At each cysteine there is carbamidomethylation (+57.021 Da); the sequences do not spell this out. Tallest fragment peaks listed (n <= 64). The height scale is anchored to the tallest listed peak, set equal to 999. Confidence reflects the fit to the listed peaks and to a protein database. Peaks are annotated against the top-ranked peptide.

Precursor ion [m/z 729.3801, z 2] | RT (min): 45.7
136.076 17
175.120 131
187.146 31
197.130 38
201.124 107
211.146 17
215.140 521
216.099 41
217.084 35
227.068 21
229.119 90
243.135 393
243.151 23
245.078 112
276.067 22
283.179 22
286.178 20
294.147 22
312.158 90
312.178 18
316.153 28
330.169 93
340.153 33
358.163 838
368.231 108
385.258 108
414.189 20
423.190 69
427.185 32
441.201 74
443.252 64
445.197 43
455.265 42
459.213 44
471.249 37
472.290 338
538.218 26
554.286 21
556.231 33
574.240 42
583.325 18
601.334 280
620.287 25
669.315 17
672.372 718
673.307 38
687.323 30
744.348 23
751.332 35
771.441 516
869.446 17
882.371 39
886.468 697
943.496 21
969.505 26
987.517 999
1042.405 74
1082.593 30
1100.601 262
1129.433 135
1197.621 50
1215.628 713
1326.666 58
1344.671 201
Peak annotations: y1 (175.120) | internal DL-CO (201.124) | internal PL (211.146) | a2 (215.140) | internal TD (217.084) | internal ED-H2O (227.068) | internal DL (229.119) | b2 (243.135) | internal ED (245.078) | internal TDV (316.153) | a3 (330.169) | b3-H2O (340.153) | b3 (358.163) | y3-NH3 (368.231) | y3 (385.258) | a4 (443.252) | internal DLTD (445.197) | y4-NH3 (455.265) | internal EDLT (459.213) | b4 (471.249) | y4 (472.290) | b5-H2O (554.286) | y5-H2O (583.325) | y5 (601.334) | b6-H2O (669.315) | y6 (672.372) | b6 (687.323) | y7 (771.441) | y8-NH3 (869.446) | y8 (886.468) | y9-H2O (969.505) | y9 (987.517) | y10-H2O (1082.593) | y10 (1100.601) | y11-H2O (1197.621) | y11 (1215.628) | y12-H2O (1326.666) | y12 (1344.671)
Peptide matches: {"IEDLTDVAESPLR": 0.99}
Modified residues: none
Formula: C62H104N16O24
Theoretical neutral mass: 1456.7409 Da
Mass error: +3.2 ppm
Matched intensity: 88%
Backbone bonds with an ion: 11 of 12
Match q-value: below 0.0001

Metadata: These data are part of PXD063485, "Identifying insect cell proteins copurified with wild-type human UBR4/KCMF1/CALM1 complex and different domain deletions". Organism: Trichoplusia ni. Conditions of this sample: strain: High Five cells; material: purified recombinant human UBR4/KCMF1/CALM1 complex with copurified insect proteins; extract: HisTrap affinity and size-exclusion purification. The digestion used trypsin. The instrument in this experiment was Orbitrap Exploris 480; ions were fragmented by HCD.